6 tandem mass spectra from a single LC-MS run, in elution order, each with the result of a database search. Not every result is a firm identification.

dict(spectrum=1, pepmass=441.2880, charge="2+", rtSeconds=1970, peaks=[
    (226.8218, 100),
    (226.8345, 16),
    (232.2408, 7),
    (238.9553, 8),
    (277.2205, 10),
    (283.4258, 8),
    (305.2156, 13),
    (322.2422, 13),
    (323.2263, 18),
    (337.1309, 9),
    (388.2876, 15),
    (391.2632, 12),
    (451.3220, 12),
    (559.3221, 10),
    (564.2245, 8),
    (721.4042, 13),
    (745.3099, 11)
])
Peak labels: none
Proposed sequence: not identified

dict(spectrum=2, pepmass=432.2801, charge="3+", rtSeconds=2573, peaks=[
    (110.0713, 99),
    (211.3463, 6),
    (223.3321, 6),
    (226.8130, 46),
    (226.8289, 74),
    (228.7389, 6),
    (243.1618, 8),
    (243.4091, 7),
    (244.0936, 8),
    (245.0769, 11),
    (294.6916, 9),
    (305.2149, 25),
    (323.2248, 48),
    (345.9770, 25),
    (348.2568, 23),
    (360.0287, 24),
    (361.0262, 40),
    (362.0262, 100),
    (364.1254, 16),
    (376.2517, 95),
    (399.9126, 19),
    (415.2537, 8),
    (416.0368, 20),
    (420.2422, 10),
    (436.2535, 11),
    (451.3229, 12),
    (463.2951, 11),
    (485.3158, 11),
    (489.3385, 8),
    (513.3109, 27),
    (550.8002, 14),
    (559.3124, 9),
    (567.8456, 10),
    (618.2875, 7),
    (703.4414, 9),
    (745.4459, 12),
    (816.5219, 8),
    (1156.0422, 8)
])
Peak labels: none
Proposed sequence: unassigned

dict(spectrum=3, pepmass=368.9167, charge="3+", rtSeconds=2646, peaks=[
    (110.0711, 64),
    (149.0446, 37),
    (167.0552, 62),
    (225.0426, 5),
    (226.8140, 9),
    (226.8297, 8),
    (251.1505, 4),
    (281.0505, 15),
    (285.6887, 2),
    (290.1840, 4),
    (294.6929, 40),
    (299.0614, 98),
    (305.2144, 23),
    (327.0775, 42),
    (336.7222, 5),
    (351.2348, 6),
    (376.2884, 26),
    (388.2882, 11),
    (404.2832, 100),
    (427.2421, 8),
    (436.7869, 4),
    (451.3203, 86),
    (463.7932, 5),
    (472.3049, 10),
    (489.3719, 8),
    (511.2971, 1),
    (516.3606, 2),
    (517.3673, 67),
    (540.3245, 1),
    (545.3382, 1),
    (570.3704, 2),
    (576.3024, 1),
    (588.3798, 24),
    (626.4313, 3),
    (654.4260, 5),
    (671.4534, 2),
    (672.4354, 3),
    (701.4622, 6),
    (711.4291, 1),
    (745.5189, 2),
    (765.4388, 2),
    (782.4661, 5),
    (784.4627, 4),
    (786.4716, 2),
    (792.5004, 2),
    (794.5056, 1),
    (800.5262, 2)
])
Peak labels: none
Proposed sequence: no peptide assigned

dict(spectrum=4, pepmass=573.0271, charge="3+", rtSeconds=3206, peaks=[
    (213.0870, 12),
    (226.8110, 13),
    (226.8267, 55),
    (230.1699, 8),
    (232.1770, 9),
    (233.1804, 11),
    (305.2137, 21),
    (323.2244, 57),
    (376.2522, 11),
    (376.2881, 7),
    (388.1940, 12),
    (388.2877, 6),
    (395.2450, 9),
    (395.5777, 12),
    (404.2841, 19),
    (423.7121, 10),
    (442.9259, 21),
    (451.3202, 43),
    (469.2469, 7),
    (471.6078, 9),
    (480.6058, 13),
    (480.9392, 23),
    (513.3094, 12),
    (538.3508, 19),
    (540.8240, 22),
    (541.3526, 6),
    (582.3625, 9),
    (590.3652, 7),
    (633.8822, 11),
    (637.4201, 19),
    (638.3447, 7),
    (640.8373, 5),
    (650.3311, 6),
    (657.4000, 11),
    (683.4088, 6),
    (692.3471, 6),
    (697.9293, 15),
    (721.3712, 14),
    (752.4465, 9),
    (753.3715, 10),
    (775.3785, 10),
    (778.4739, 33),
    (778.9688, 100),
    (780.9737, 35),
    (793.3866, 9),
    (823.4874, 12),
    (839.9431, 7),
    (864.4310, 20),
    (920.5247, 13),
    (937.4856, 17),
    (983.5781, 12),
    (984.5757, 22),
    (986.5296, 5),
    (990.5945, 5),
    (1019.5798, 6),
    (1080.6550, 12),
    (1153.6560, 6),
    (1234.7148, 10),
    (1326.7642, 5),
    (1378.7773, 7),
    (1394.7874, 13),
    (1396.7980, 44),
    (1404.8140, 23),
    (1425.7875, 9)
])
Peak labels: 451.3202 y1 | 538.3508 y2 | 637.4201 y3 | 752.4465 y4 | 1080.6550 b4 | 590.3652 b5 2+ | 633.8822 b6 2+ | 305.2137 tag ion
Proposed sequence: [TMTpro]-LDK[TMTpro]DVSK[TMTpro] [0.65]

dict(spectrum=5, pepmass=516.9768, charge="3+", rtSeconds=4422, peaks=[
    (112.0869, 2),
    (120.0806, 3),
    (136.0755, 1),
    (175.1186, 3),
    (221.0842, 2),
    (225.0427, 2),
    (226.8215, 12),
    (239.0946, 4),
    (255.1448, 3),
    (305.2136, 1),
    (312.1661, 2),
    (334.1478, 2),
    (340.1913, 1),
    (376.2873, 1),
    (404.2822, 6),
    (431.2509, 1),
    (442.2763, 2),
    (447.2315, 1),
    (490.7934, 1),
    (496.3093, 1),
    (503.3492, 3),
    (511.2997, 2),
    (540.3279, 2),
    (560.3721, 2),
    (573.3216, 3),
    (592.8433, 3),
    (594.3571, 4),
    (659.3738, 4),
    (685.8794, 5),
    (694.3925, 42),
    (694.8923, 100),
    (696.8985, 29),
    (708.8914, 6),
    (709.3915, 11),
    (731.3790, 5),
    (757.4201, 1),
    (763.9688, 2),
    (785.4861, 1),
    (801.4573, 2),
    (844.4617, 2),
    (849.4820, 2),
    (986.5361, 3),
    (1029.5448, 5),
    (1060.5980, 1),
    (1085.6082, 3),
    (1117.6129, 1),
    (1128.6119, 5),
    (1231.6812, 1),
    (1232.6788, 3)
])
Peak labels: none
Proposed sequence: none found

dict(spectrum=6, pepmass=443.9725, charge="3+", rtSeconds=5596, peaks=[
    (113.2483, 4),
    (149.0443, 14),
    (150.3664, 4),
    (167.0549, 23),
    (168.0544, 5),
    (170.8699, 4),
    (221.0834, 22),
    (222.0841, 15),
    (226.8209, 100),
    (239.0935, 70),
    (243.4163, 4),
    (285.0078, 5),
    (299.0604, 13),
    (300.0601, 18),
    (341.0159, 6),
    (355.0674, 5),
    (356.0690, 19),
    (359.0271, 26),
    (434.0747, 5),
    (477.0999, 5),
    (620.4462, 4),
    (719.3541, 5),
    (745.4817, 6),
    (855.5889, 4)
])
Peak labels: none
Proposed sequence: no peptide assigned

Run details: Sample from Bdellovibrio bacteriovorus HD100. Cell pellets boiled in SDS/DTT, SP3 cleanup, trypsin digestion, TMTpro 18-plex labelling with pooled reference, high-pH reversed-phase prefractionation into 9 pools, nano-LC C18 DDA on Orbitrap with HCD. Conditions of this sample: strain: HD100 and K-12 MG1655; material: cell pellet; genotype: wild type; medium: Ca/HEPES buffer. Peptides were generated by digestion with trypsin. Measured on Orbitrap Fusion Lumos.